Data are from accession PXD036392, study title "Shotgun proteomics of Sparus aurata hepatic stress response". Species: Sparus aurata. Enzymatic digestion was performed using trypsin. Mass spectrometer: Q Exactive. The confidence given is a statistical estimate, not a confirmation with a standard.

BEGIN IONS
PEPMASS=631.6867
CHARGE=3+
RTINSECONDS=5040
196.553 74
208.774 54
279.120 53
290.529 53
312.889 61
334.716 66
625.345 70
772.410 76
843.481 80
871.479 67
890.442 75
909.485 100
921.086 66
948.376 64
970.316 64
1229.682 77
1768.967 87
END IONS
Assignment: RPLGGSGFVLGPISHSGVR
Confidence: tentative
Other candidates: none close
Measured neutral mass: 1892.038 Da
Marked peaks:
mz,ion
625.35,b7
772.41,b8
843.48,a9
871.48,b9
909.49,y9